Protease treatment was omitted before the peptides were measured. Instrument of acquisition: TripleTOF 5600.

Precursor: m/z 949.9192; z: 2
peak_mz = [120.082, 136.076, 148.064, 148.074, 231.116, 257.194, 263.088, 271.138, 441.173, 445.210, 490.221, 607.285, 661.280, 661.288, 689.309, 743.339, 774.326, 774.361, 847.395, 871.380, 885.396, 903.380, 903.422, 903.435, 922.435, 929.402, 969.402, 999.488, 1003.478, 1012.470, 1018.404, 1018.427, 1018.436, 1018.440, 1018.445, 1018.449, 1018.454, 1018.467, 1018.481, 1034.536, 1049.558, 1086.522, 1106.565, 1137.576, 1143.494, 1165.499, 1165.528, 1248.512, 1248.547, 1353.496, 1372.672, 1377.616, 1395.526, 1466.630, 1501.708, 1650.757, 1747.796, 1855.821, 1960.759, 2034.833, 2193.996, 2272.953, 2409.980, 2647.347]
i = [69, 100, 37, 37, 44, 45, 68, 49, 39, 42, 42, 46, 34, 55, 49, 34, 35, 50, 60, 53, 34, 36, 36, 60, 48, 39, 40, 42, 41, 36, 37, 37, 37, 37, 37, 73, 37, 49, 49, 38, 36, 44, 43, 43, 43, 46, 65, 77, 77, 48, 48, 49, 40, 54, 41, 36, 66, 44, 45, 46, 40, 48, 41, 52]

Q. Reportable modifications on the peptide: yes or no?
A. Modifications to report: none.

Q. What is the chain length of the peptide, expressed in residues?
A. It has 17 residues.

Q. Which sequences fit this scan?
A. FPTEADLEDFTEAAVDE
Match probability: 98%
Lower-ranked matches: none

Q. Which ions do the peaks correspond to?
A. 120.082 [imm. F], 148.064 [y1], 263.088 [y2], 661.280 [b6], 774.361 [b7], 885.396 [b8-18], 903.422 [b8], 1018.436 [b9], 1165.499 [b10], 1248.547 [b11-18], 1466.630 [b13]

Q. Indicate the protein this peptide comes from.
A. Amyloid beta precursor like protein 2 (APLP2, Q06481), residues 240 to 256.

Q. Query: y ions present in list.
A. y1 and y2.

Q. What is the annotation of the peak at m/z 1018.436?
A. The peak at m/z 1018.436 is the ion b9, which here means the first 9 residues (FPTEADLED), charge 1+.

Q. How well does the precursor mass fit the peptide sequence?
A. Theoretical m/z 949.9125; mass error +7.0 ppm.